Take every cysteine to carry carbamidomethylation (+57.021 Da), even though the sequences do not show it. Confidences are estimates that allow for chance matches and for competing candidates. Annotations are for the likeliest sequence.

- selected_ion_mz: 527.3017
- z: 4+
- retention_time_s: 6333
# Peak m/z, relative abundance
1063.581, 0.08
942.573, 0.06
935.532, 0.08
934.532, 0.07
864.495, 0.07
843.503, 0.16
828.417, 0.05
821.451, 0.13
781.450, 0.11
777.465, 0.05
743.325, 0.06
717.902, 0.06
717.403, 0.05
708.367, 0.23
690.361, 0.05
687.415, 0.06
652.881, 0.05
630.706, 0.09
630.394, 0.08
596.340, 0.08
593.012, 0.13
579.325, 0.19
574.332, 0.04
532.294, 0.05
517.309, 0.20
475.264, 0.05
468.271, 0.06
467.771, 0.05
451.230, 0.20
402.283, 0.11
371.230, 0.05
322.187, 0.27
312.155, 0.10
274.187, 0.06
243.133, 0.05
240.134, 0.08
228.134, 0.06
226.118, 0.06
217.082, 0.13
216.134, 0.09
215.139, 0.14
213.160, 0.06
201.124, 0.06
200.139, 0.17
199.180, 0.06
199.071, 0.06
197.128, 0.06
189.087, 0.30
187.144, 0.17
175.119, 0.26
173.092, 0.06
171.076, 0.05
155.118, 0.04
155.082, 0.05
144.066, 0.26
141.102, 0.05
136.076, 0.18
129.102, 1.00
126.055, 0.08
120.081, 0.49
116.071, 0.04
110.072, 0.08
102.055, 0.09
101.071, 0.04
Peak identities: 175.119 [y1], 322.187 [y2], 451.230 [y3], 226.118 [y3++], 579.325 [y4], 708.367 [y5], 821.451 [y6], 934.532 [y7], 467.771 [y7++], 1063.581 [y8], 532.294 [y8++], 596.340 [y9++], 652.881 [y10++], 717.403 [y11++], 781.450 [y12++], 593.012 [y14+++], 630.706 [y15+++], 217.082 [b2], 690.361 [y5-H2O], 199.071 [b2-H2O], 312.155 [b3-H2O], 189.087 [a2], 187.144 [int TL-CO], 197.128 [int TL-H2O], 201.124 [int LS], 215.139 [int TL], 216.134 [int SK], 243.133 [int EL], 371.230 [int KEL], 102.055 [immonium E], 120.081 [immonium F], 468.271 [y7++ isotope], 717.902 [y11++ isotope], 935.532 [y7 isotope]
Possible sequences:
  DTLSKKELKELLEKEFR (99%)
Modified residues: none | Chemical formula: C94H160N24O30 | Monoisotopic mass: 2105.1732 Da | Mass error: +2.1 ppm | Backbone bonds with an ion: 14 of 16 | Source protein: Filaggrin (FLG, P20930) | Location: 26-42 | Taxon: Homo sapiens | Residues whose order the peaks leave open: D1-T2, S4-K5

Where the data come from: The analysed material came from Homo sapiens. The study maps proteome changes in primary human peripheral blood mononuclear cells after inflammatory stimulation and after additional treatment with the anti-inflammatory drug dexamethasone. This dataset holds only the cytoplasmic protein fractions of stimulated, dexamethasone-treated cells from three donors, each measured in several runs. Sample details: material: peripheral blood mononuclear cells; treatment: inflammatory stimulation plus dexamethasone; extract: cytoplasmic proteins. Fragment ions were generated by HCD.